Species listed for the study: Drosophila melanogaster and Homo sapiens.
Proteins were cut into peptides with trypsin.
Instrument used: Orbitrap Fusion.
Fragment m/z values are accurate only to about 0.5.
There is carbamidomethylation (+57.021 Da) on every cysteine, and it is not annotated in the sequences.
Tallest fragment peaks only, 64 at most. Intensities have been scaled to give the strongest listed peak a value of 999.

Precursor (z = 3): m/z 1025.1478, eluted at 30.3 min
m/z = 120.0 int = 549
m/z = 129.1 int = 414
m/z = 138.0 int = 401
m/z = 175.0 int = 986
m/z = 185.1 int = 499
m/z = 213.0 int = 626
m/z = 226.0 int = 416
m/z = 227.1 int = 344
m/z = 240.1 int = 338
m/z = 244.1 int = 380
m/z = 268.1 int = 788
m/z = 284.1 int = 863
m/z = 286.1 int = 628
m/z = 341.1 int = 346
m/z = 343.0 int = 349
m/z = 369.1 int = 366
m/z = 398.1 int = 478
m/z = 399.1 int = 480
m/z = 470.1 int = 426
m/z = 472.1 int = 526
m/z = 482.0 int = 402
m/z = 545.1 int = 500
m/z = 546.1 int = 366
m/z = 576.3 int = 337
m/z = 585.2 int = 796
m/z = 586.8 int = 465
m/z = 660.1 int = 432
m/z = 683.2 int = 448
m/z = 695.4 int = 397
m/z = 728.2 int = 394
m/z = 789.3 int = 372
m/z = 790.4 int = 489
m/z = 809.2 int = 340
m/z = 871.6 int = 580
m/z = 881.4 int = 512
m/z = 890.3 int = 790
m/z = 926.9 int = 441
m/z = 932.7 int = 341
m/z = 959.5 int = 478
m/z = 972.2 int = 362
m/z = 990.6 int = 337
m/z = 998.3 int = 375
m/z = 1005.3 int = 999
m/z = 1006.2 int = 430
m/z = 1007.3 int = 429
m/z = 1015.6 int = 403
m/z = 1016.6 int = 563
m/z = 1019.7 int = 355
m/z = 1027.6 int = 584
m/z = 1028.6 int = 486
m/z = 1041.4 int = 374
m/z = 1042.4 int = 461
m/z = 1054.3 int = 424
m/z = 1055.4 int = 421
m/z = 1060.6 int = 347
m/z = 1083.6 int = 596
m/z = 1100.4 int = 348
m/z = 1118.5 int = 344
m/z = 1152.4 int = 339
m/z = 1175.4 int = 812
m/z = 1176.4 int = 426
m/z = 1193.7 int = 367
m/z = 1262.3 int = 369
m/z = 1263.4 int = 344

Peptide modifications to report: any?
No, there is none to report.

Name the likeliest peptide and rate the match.
LTALADQNDVEMNPDALSGIDTEDELQR, probability 0.99

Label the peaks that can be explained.
y8 = 1005.3; y1 = 175.0; y10 = 1175.4; b6 = 585.2; y7 = 890.3; b3 = 286.1; y4 = 545.1; b4 = 399.1; y3-H2O = 398.1; y5 = 660.1; y8 isotope = 1006.2; b5 = 470.1; y10 isotope = 1176.4; b10 = 1041.4; y6 = 789.3; y11 = 1262.3; y11 isotope = 1263.4; y9 = 1118.5

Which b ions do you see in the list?
b3, b4, b5, b6 and b10.

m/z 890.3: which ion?
It is y7 at m/z 890.3: the last 7 residues (TEDELQR), charge 1+.

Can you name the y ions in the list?
y1, y4, y5, y6, y7, y8, y9, y10 and y11.

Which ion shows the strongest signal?
That's y8 at m/z 1005.3, in other words the last 8 residues (DTEDELQR), charge 1+.